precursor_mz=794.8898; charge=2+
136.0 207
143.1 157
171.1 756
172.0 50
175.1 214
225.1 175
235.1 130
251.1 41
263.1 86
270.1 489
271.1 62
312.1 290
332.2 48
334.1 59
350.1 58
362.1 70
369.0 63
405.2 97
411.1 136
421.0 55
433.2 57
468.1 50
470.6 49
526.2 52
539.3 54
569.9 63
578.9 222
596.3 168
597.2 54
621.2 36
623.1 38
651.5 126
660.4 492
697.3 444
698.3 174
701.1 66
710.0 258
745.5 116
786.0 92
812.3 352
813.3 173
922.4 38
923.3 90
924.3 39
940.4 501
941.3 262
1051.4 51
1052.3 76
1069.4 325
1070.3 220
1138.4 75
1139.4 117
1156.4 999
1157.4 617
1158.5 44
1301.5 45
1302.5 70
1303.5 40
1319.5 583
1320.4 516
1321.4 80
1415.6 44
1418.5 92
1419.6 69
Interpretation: VAVYSEQDTGQVHR 99%
Formula: C67H105N21O24
Calculated monoisotopic mass: 1587.7641 Da
Share of listed intensity explained: 88%
Neutral mass: 1587.765 Da
Specificity: one end was not made by the enzyme
Annotated peaks: immonium Y 136.0 | a2 143.1 | b2 171.1 | y1 175.1 | b3 270.1 | y2 312.1 | a4 405.2 | y3 411.1 | b4 433.2 | y8++ 470.6 | y9-H2O++ 526.2 | y4 539.3 | y10++ 578.9 | y5 596.3 | y5 13C 597.2 | a6 621.2 | y11++ 660.4 | y6 697.3 | y6 13C 698.3 | y12++ 710.0 | y13++ 745.5 | precursor-H2O++ 786.0 | y7 812.3 | y7 13C 813.3 | y8-H2O 922.4 | y8-NH3 923.3 | y8-NH3 13C 924.3 | y8 940.4 | y8 13C 941.3 | y9-H2O 1051.4 | y9-NH3 1052.3 | y9 1069.4 | y9 13C 1070.3 | y10-H2O 1138.4 | y10-NH3 1139.4 | y10 1156.4 | y10 13C 1157.4 | y11-H2O 1301.5 | y11-NH3 1302.5 | y11-NH3 13C 1303.5 | y11 1319.5 | y11 13C 1320.4 | y12 1418.5 | y12 13C 1419.6

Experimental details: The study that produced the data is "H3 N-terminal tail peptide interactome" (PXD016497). The sample material stems from Xenopus laevis. Experimental condition: material: egg extract; extract: biotinylated H3.3 N-terminal tail peptide pull-down, streptavidin beads. The peptides result from digestion with trypsin. Recorded with HCD fragmentation (instrument: Orbitrap Fusion). Fragment m/z values are accurate only to about 0.5.